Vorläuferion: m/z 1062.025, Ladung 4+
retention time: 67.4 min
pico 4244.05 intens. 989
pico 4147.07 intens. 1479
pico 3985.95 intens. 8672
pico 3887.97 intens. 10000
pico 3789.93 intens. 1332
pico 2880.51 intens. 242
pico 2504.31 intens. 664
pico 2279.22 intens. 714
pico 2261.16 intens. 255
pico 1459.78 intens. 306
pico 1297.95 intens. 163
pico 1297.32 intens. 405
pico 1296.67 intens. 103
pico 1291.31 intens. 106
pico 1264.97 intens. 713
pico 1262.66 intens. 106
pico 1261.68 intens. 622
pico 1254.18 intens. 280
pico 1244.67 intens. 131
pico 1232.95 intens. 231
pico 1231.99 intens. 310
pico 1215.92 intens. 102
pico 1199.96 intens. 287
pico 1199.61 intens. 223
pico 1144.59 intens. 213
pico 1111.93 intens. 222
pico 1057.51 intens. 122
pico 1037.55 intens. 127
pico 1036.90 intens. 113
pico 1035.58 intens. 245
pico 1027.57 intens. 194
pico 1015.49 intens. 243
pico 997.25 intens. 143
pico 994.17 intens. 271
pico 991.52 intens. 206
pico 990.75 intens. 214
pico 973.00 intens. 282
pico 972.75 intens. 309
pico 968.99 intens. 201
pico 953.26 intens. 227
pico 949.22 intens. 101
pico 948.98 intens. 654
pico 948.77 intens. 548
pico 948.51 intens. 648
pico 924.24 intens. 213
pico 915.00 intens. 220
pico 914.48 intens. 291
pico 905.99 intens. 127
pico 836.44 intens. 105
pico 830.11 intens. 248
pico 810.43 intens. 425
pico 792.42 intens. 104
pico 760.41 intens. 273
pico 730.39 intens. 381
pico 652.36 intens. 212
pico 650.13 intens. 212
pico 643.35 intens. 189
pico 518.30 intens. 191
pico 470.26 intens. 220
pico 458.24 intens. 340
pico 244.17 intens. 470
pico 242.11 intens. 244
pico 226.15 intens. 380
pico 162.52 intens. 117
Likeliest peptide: STAPPPPS(+79.97)PEPKPPVT(+79.97)PEPEPKPAVTPTPEPKPAATPEPK (20%); S(+79.97)TAPPPPSPEPKPPVT(+79.97)PEPEPKPAVTPTPEPKPAATPEPK (10%); S(+79.97)TAPPPPS(+79.97)PEPKPPVTPEPEPKPAVTPTPEPKPAATPEPK (10%); ST(+79.97)APPPPS(+79.97)PEPKPPVTPEPEPKPAVTPTPEPKPAATPEPK (5%)
Ions assigned (first sequence): {"226.15": "y2-H2O", "242.11": "b3-H2O", "244.17": "y2", "470.26": "y4", "518.30": "y10++", "730.39": "y14++", "760.41": "y22+++", "792.42": "y8-H2O", "810.43": "y8", "905.99": "y18-NH3++", "914.48": "y18++", "997.25": "y37++++", "1035.58": "y10", "1057.51": "precursor-H2O++++", "1244.67": "y12-NH3", "1261.68": "y12", "1459.78": "y14", "2279.22": "y22", "3887.97": "y37-H3PO4", "3985.95": "y37"}

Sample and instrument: This one is from Carassius carassius. Conditions of this sample: material: brain; extract: phosphopeptides (TiO2 enrichment). Digestion of the proteins employed trypsin. The instrument used was Q Exactive.